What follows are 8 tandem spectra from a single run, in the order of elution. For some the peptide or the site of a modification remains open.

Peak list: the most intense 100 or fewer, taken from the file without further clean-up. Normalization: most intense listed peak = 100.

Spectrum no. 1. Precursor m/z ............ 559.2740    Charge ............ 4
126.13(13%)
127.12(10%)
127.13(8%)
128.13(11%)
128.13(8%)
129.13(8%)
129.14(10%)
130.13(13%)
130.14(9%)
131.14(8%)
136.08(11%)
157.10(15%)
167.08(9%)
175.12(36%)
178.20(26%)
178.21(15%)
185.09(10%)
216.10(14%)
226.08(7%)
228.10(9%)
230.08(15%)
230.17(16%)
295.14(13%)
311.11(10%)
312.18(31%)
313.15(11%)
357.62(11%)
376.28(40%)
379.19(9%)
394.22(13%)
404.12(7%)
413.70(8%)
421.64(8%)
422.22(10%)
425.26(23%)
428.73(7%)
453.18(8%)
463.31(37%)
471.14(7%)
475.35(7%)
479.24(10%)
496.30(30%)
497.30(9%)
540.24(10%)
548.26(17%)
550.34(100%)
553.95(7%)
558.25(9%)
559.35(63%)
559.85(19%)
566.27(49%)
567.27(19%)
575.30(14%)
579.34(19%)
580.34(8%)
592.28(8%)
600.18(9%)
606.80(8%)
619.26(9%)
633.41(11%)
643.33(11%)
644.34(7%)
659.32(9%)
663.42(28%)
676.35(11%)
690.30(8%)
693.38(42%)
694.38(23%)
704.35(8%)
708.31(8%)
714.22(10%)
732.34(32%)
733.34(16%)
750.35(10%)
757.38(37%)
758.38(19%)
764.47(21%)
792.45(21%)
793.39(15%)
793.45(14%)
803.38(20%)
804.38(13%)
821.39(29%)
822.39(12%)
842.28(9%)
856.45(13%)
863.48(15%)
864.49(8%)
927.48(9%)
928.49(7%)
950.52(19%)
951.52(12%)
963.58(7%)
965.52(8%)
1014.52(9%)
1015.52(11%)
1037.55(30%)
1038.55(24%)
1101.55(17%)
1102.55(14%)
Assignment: LGNHGSPSAPSQSSAVNM(+15.99)ALHR (99%)
Formula: C91H148N32O32S
Theoretical neutral mass: 2233.0658 Da
Explained intensity: 59%
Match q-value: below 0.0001
Protein: Growth factor receptor-bound protein 14 (Grb14, Q9JLM9)
Species: Mus musculus
Measured neutral mass: 2233.067 Da
Order not fixed by the main ion series: L1-H4, P7-S8, P10-Q12
Peak assignments: y1 (175.12), y2 (312.18), y3 (425.26), y4 (496.30), y5 (643.33), y6 (757.38), y6++ (379.19), y7 (856.45), y7++ (428.73), y8 (927.48), y9 (1014.52), y10 (1101.55), b4 (422.22), b5 (479.24), b6 (566.27), b8 (750.35), b9 (821.39), y5-CH4SO (579.34), y6-CH4SO (693.38), y7-CH4SO (792.45), y8-CH4SO (863.48), y9-CH4SO (950.52), y10-CH4SO (1037.55), y11-NH3++ (606.80), b6-H2O (548.26), b8-H2O (732.34), b9-H2O (803.38), a4 (394.22), a9 (793.39), int(PSQ-H2O) (295.14), int(PSQ) (313.15), int(PSQSSA) (558.25), reporter (126.13), reporter (127.12), reporter (127.13), reporter (128.13), reporter (128.13), reporter (129.13), reporter (129.14), reporter (130.13), reporter (130.14), reporter (131.14), y4 isotope (497.30), b6 isotope (567.27), y5-CH4SO isotope (580.34), y5 isotope (644.34), y6-CH4SO isotope (694.38), b8-H2O isotope (733.34), y6 isotope (758.38), y7-CH4SO isotope (793.45), b9-H2O isotope (804.38), b9 isotope (822.39), y8-CH4SO isotope (864.49), y8 isotope (928.49), y9-CH4SO isotope (951.52), y9 isotope (1015.52), y10-CH4SO isotope (1038.55), y10 isotope (1102.55)

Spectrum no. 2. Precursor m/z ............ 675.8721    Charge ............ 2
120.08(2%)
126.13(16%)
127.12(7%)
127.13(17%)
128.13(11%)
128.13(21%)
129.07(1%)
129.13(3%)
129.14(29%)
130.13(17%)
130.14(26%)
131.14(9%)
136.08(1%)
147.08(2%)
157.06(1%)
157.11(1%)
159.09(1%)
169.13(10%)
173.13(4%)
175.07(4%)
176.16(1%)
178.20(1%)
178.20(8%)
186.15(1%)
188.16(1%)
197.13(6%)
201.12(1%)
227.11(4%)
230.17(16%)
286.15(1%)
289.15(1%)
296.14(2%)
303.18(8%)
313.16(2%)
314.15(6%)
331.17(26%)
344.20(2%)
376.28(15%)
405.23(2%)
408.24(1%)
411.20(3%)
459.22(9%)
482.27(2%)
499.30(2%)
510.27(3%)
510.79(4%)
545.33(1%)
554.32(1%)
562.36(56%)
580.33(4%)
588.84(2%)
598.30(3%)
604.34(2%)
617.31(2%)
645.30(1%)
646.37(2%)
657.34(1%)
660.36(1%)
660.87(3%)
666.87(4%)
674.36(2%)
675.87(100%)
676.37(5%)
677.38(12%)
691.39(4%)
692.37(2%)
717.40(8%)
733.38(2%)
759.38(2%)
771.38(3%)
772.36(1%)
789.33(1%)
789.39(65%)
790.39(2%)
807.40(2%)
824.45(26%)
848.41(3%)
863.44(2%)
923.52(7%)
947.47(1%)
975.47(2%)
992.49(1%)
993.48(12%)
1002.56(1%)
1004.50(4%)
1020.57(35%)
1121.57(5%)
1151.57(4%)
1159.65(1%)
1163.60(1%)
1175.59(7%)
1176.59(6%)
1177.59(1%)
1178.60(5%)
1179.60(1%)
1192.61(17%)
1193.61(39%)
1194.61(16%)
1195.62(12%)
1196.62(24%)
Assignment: SSRPVFDWK(+229.16) (99%)
Formula: C60[13C]4H96N15[15N]O16
Theoretical neutral mass: 1349.7295 Da
Explained intensity: 71%
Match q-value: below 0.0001
Protein: Glutaryl-CoA dehydrogenase, mitochondrial (Gcdh, Q60759)
Species: Mus musculus
Measured neutral mass: 1349.730 Da
Order not fixed by the main ion series: F6-D7
Peak assignments: y1 (376.28), y2 (562.36), y4 (824.45), y5 (923.52), y6 (1020.57), y6++ (510.79), y7++ (588.84), b2 (175.07), b3 (331.17), b7 (789.39), b8 (975.47), y2-NH3 (545.33), y3-NH3 (660.36), y6-H2O (1002.56), y7-NH3 (1159.65), y7-NH3++ (580.33), b2-H2O (157.06), b3-H2O (313.16), b3-NH3 (314.15), b4-NH3 (411.20), b5-NH3 (510.27), b6-NH3 (657.34), b7-H2O (771.38), b7-NH3 (772.36), a2 (147.08), a3 (303.18), a8 (947.47), precursor-H2O++ (666.87), precursor++ (675.87), int(PV-CO) (169.13), int(PV) (197.13), int(PVF) (344.20), int(PVFD) (459.22), int(PVFDW) (645.30), imm F (120.08), imm W (159.09), cleaved tag (230.17), reporter (126.13), reporter (127.12), reporter (127.13), reporter (128.13), reporter (128.13), reporter (129.13), reporter (129.14), reporter (130.13), reporter (130.14), reporter (131.14), precursor++ isotope (676.37), b7 isotope (790.39)

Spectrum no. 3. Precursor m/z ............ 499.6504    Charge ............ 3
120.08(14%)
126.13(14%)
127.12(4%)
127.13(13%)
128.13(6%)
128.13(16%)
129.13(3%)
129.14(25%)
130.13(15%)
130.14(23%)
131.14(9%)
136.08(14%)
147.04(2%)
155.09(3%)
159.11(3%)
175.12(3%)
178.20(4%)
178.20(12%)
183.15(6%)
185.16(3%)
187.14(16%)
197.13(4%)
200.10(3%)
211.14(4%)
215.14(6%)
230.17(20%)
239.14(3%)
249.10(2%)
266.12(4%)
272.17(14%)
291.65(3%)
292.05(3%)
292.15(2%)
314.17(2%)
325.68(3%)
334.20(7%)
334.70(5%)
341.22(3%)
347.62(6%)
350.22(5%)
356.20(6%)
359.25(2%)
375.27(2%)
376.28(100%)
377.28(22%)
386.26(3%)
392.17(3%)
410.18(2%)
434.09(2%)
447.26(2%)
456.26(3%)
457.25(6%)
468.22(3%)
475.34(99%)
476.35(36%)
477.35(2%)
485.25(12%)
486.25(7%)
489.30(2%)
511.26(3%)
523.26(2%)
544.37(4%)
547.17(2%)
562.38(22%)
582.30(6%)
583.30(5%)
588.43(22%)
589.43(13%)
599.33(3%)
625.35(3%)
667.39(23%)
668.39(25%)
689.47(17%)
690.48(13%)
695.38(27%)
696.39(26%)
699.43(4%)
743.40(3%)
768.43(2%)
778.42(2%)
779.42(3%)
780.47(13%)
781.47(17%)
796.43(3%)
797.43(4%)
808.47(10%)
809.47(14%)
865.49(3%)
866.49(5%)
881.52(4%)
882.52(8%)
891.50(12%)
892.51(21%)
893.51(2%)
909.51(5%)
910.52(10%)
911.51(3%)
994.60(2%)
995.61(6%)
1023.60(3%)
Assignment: AQREPLLTLVK(+229.16) (99%)
Formula: C65[13C]4H122N17[15N]O18
Theoretical neutral mass: 1495.9289 Da
Explained intensity: 66%
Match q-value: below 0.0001
Protein: 26S proteasome non-ATPase regulatory subunit 2 (Psmd2, Q8VDM4)
Species: Mus musculus
Measured neutral mass: 1495.929 Da
Order not fixed by the main ion series: A1-Q2
Peak assignments: y1 (376.28), y2 (475.34), y3 (588.43), y4 (689.47), b2 (200.10), b3 (356.20), b4 (485.25), b5 (582.30), b5++ (291.65), b6 (695.38), b7 (808.47), b8 (909.51), y1-NH3 (359.25), b4-NH3 (468.22), b8-H2O (891.50), a4 (457.25), a6 (667.39), a7 (780.47), a8 (881.52), int(PL-CO) (183.15), int(LT-CO) (187.14), int(LT-H2O) (197.13), int(PL) (211.14), int(LT) (215.14), int(QREP) (511.26), cleaved tag (230.17), reporter (126.13), reporter (127.12), reporter (127.13), reporter (128.13), reporter (128.13), reporter (129.13), reporter (129.14), reporter (130.13), reporter (130.14), reporter (131.14), b5++ isotope (292.15), y1 isotope (377.28), y2 isotope (476.35), y2 2nd isotope (477.35), b4 isotope (486.25), b5 isotope (583.30), y3 isotope (589.43), y4 isotope (690.48)

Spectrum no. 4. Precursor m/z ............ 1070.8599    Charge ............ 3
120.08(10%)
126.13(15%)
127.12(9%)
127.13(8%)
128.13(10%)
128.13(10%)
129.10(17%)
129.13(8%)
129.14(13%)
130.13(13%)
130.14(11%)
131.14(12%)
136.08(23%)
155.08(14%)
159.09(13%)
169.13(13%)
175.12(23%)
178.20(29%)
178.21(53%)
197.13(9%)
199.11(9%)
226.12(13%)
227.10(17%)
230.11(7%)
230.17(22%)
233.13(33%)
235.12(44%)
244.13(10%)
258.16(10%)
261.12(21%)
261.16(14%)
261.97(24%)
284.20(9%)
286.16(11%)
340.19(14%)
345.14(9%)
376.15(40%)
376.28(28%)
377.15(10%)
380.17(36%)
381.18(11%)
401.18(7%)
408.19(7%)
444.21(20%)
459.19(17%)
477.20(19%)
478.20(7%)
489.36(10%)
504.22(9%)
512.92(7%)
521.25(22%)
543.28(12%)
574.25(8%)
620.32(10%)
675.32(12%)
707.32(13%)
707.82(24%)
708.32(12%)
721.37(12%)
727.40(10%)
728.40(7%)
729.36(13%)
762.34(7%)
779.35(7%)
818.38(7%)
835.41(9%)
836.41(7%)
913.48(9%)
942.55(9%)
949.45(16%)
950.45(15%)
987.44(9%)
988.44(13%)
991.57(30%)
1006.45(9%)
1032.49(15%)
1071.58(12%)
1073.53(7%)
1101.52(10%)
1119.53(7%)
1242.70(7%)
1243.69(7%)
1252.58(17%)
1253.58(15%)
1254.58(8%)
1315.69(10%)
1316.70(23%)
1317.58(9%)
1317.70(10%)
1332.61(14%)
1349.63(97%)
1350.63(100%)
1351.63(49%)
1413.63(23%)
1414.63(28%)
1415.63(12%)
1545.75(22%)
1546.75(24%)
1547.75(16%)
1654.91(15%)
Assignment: WVDTQVVLALPYDTPVPGYM(+15.99)NNTVNTMR (75%) or WVDTQVVLALPYDTPVP(+15.99)GYMNNTVNTMR (15%)
Protein: Glycogen phosphorylase, liver form (Pygl, Q9ET01)
Species: Mus musculus
Measured neutral mass: 3209.558 Da
Peak assignments (first sequence): y1 (175.12), y4 (521.25), y5 (620.32), y6 (721.37), y7 (835.41), y8 (949.45), y12 (1413.63), y12++ (707.32), b2 (286.16), b3 (401.18), b6 (729.36), y4-NH3 (504.22), y7-NH3 (818.38), y9-CH4SO (1032.49), y11-CH4SO (1252.58), y12-CH4SO (1349.63), y12-CH4SO++ (675.32), y14-CH4SO (1545.75), a2 (258.16), imm Y (136.08), imm W (159.09), reporter (126.13), reporter (127.12), reporter (127.13), reporter (128.13), reporter (128.13), reporter (129.13), reporter (129.14), reporter (130.13), reporter (130.14), reporter (131.14), y7 isotope (836.41), y8 isotope (950.45), y11-CH4SO isotope (1253.58), y11-CH4SO 2nd isotope (1254.58), y12-CH4SO isotope (1350.63), y12-CH4SO 2nd isotope (1351.63), y12 isotope (1414.63), y12 2nd isotope (1415.63), y14-CH4SO isotope (1546.75), y14-CH4SO 2nd isotope (1547.75)

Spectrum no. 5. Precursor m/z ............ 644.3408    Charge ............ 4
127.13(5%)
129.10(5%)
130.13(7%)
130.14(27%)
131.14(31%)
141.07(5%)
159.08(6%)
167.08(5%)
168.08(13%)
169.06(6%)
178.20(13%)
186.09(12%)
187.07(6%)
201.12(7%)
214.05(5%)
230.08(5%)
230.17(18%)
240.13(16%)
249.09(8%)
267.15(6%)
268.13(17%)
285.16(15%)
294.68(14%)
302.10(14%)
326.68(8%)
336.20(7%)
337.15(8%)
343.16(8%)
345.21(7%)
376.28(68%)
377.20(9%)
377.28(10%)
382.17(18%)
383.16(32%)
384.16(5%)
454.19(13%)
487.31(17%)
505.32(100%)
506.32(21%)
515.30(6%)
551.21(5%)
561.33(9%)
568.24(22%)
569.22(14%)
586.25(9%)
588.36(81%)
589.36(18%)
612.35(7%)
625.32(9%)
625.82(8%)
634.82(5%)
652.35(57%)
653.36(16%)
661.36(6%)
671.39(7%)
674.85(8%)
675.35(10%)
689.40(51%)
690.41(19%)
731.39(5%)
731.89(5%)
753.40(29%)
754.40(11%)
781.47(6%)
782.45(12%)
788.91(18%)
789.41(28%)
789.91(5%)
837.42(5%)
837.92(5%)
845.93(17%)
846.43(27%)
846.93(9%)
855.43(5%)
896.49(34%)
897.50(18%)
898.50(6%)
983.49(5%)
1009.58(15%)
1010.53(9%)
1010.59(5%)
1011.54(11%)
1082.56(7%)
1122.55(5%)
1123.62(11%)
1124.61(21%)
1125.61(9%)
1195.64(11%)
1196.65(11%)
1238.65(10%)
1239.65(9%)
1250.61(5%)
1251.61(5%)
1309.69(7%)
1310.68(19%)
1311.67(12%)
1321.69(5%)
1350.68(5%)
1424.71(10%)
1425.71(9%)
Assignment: QGVDADINGLRQVLDNLTM(+15.99)EK(+229.16) (90%)
Formula: C105[13C]4H185N30[15N]O38S
Theoretical neutral mass: 2573.3322 Da
Explained intensity: 71%
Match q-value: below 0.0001
Protein: Keratin, type I cytoskeletal 9 (KRT9, P35527)
Species: Homo sapiens
Measured neutral mass: 2573.334 Da
Order not fixed by the main ion series: Q1-G2, D4-D6, I7-L17
Peak assignments: y1 (376.28), y2 (505.32), y3 (652.35), y3++ (326.68), y4 (753.40), y4++ (377.20), b2 (186.09), b3 (285.16), b6 (586.25), y2-H2O (487.31), y3-CH4SO (588.36), y3-CH4SO++ (294.68), y4-CH4SO (689.40), y4-CH4SO++ (345.21), b2-H2O (168.08), b2-NH3 (169.06), b3-H2O (267.15), b3-NH3 (268.13), b4-H2O (382.17), b4-NH3 (383.16), b5-NH3 (454.19), b6-H2O (568.24), b6-NH3 (569.22), b11-NH3 (1122.55), b12-NH3 (1250.61), b12-H2O++ (625.32), b13-H2O++ (674.85), b14-H2O++ (731.39), b15-H2O++ (788.91), b16-H2O++ (845.93), int(DA-CO) (159.08), int(DA) (187.07), int(DN) (230.08), int(TM(+15.99)) (249.09), int(DAD) (302.10), int(DIN) (343.16), cleaved tag (230.17), reporter (127.13), reporter (130.13), reporter (130.14), reporter (131.14), y1 isotope (377.28), b4-NH3 isotope (384.16), y2 isotope (506.32), y3-CH4SO isotope (589.36), b12-H2O++ isotope (625.82), y3 isotope (653.36), b13-H2O++ isotope (675.35), y4-CH4SO isotope (690.41), b14-H2O++ isotope (731.89), y4 isotope (754.40), b15-H2O++ isotope (789.41), b15-H2O++ 2nd isotope (789.91), b16-H2O++ isotope (846.43), b16-H2O++ 2nd isotope (846.93), b12-NH3 isotope (1251.61)

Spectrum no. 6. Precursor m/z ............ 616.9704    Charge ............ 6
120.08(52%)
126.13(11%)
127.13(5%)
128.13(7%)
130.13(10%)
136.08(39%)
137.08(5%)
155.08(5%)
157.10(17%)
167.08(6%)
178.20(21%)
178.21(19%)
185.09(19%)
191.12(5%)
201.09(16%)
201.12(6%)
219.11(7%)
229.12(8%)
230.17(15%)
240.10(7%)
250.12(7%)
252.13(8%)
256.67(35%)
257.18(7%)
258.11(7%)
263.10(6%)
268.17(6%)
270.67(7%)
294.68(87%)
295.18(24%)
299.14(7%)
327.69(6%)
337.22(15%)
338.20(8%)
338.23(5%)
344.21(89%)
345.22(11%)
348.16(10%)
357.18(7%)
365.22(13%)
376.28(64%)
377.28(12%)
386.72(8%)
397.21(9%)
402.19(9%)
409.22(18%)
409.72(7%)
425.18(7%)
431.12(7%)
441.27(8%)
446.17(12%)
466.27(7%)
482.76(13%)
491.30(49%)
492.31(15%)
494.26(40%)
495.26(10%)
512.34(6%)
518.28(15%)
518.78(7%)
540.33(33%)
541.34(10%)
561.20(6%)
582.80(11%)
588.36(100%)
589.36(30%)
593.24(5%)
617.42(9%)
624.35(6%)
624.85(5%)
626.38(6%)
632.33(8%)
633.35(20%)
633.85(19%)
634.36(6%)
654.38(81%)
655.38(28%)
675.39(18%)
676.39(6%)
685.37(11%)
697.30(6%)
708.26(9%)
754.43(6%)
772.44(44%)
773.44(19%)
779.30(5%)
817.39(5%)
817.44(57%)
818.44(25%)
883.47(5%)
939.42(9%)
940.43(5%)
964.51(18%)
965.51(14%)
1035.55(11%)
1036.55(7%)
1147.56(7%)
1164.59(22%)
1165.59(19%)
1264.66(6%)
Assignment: (+229.16)-NPVNYFAEVEQMAFDPSNM(+15.99)PPGIEPSPDK(+229.16) at M+2 (55%) or (+229.16)-NPVNYFAEVEQM(+15.99)AFDPSNMPPGIEPSPDK(+229.16) at M+2 (35%)
Protein: Catalase (Cat, P24270)
Species: Mus musculus
Measured neutral mass: 3695.779 Da (M+2 peak)
Peak assignments (first sequence): y1 (376.28), y2 (491.30), y3 (588.36), y3++ (294.68), y4 (675.39), y4++ (338.20), y5 (772.44), y5++ (386.72), y10++ (633.35), b1 (344.21), b2 (441.27), b3 (540.33), b4 (654.38), b5 (817.44), b6 (964.51), b7 (1035.55), b8 (1164.59), y5-H2O (754.43), y6-H2O (883.47), y10-H2O++ (624.35), b8-NH3 (1147.56), a3 (512.34), a4 (626.38), int(PG) (155.08), int(PS-CO) (157.10), int(PS-H2O) (167.08), int(PS) (185.09), int(FA-CO) (191.12), int(AE) (201.09), int(EV-CO) (201.12), int(FA) (219.11), int(EV) (229.12), int(EQ-H2O) (240.10), int(PPG) (252.13), int(EQ) (258.11), int(FD) (263.10), int(PGI) (268.17), int(PSN) (299.14), int(FAE) (348.16), int(VEQ) (357.18), int(PPGI) (365.22), int(PGIE) (397.21), int(NYF) (425.18), int(PSNM(+15.99)) (446.17), int(PPGIE) (494.26), imm F (120.08), imm Y (136.08), cleaved tag (230.17), reporter (126.13), reporter (127.13), reporter (128.13), reporter (130.13), imm Y isotope (137.08), y3++ isotope (295.18), b1 isotope (345.22), y1 isotope (377.28), y2 isotope (492.31), int(PPGIE) isotope (495.26), b3 isotope (541.34), y3 isotope (589.36), y10-H2O++ isotope (624.85), y10++ isotope (633.85), y10++ 2nd isotope (634.36), b4 isotope (655.38), y4 isotope (676.39), y5 isotope (773.44), b5 isotope (818.44), b6 isotope (965.51), b7 isotope (1036.55), b8 isotope (1165.59)

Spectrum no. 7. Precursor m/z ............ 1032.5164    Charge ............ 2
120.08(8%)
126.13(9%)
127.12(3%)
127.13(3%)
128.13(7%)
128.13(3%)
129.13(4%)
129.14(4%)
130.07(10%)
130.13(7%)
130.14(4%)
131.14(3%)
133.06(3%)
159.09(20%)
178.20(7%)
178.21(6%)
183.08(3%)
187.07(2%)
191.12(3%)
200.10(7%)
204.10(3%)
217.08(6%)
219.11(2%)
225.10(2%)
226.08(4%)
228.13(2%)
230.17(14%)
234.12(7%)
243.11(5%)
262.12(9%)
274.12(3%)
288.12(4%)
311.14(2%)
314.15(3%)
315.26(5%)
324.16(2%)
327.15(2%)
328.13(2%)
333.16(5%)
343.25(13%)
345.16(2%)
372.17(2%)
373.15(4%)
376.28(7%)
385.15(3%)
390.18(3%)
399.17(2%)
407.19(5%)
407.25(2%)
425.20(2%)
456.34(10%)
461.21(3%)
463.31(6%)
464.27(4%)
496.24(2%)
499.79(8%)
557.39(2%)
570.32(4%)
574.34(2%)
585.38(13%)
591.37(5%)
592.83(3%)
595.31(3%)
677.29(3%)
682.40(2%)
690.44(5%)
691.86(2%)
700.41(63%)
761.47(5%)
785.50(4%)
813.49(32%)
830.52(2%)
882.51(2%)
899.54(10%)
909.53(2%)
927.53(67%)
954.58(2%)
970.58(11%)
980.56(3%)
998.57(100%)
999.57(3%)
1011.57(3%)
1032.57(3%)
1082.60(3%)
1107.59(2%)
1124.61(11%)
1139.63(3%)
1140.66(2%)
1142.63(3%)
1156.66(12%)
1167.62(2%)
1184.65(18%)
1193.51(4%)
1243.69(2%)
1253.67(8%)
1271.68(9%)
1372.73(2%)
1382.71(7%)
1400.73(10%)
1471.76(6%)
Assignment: (+229.16)-ILEDLNAWSEAQNFAN (99%)
Formula: C89[13C]4H139N22[15N]O30
Theoretical neutral mass: 2063.0163 Da
Explained intensity: 79%
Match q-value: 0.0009
Protein: Carboxylesterase 3A (Ces3a, Q63880)
Species: Mus musculus
Measured neutral mass: 2063.018 Da
Cleavage: one end was not made by the enzyme
Order not fixed by the main ion series: Q12-F14
Peak assignments: y1 (133.06), y2 (204.10), b1 (343.25), b2 (456.34), b3 (585.38), b4 (700.41), b5 (813.49), b6 (927.53), b7 (998.57), b8 (1184.65), b9 (1271.68), b10 (1400.73), b11 (1471.76), y2-NH3 (187.07), y3-H2O (333.16), b4-H2O (682.40), b6-H2O (909.53), b7-H2O (980.56), b8-NH3 (1167.62), b9-H2O (1253.67), b10-H2O (1382.71), a1 (315.26), a3 (557.39), a5 (785.50), a6 (899.54), a7 (970.58), a8 (1156.66), a9 (1243.69), a10 (1372.73), int(FA-CO) (191.12), int(AQ) (200.10), int(SE) (217.08), int(FA) (219.11), int(LN) (228.13), int(NF-CO) (234.12), int(QN) (243.11), int(NF) (262.12), int(WS) (274.12), int(SEA) (288.12), int(AQN) (314.15), int(AWS-H2O) (327.15), int(AWS) (345.16), int(NAW) (372.17), int(QNF) (390.18), int(AQNF) (461.21), imm F (120.08), imm W (159.09), cleaved tag (230.17), reporter (126.13), reporter (127.12), reporter (127.13), reporter (128.13), reporter (128.13), reporter (129.13), reporter (129.14), reporter (130.13), reporter (130.14), reporter (131.14), b7 isotope (999.57)

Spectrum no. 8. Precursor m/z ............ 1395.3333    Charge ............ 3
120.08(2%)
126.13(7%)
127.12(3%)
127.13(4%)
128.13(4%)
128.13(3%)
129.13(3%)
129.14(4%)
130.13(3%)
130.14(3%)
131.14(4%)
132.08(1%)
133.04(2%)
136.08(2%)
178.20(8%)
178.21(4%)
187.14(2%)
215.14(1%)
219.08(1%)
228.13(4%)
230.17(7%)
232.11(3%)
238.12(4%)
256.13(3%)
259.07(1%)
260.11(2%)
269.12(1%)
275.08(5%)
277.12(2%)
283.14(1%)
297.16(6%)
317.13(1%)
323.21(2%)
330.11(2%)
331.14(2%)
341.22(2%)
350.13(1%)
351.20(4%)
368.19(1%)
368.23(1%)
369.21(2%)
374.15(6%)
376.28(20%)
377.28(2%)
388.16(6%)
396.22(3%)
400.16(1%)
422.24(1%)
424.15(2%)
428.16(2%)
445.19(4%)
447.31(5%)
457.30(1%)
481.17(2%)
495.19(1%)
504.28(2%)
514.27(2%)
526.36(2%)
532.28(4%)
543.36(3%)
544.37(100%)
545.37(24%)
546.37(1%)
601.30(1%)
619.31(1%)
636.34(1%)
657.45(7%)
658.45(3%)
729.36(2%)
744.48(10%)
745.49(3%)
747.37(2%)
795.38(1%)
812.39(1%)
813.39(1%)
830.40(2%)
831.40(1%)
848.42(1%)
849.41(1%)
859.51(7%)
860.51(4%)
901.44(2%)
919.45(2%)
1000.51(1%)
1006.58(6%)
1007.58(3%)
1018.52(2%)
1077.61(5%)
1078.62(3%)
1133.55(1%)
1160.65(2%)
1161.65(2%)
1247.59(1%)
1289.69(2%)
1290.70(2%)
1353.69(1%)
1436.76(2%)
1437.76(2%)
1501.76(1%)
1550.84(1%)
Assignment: INC(+57.02)VAPGTIYSQTAVDNYGEMGQTLFEM(+15.99)AFDSIPAK(+229.16) (85%)
Formula: C181[13C]4H284N43[15N]O60S3
Theoretical neutral mass: 4182.9791 Da
Explained intensity: 81%
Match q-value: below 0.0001
Protein: Peroxisomal trans-2-enoyl-CoA reductase (Pecr, Q99MZ7)
Species: Mus musculus
Measured neutral mass: 4182.978 Da
Order not fixed by the main ion series: I1-N2, V4-T8, I9-D16, N17-F26, E27-M28
Peak assignments: y1 (376.28), y2 (447.31), y3 (544.37), y4 (657.45), y5 (744.48), y6 (859.51), y7 (1006.58), y8 (1077.61), y10 (1353.69), y20++ (1247.59), b2 (228.13), b3 (388.16), b8 (813.39), y3-H2O (526.36), y9-CH4SO (1160.65), y10-CH4SO (1289.69), y11-CH4SO (1436.76), b8-H2O (795.38), int(TI-CO) (187.14), int(TI) (215.14), int(M(+15.99)A) (219.08), int(C(+57.02)V-CO) (232.11), int(PGT-H2O) (238.12), int(PGT) (256.13), int(C(+57.02)V) (260.11), int(NC(+57.02)) (275.08), int(FE) (277.12), int(MGQ) (317.13), int(C(+57.02)VA) (331.14), int(YGE) (350.13), int(PGTI) (369.21), int(NC(+57.02)V) (374.15), int(FEM(+15.99)) (424.15), int(NC(+57.02)VA) (445.19), int(YGEM) (481.17), int(FEM(+15.99)A) (495.19), int(PGTIY) (532.28), int(PGTIYS) (619.31), imm F (120.08), imm C(cam) (133.04), imm Y (136.08), cleaved tag (230.17), reporter (126.13), reporter (127.12), reporter (127.13), reporter (128.13), reporter (128.13), reporter (129.13), reporter (129.14), reporter (130.13), reporter (130.14), reporter (131.14), y1 isotope (377.28), y3 isotope (545.37), y3 2nd isotope (546.37), y4 isotope (658.45), y5 isotope (745.49), y6 isotope (860.51), y7 isotope (1007.58), y8 isotope (1078.62), y9-CH4SO isotope (1161.65), y10-CH4SO isotope (1290.70), y11-CH4SO isotope (1437.76)

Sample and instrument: This one is from Mus musculus. Experimental condition: run type: fraction series; material: liver; genotype: Hlcs floxed; time: 24 h fasted; tmt mix: eGFP-injected control and iCre-injected Hlcs liver knockout; fraction: 3. The enzyme used for digestion was trypsin. Run on Orbitrap Fusion Lumos, fragmented with HCD.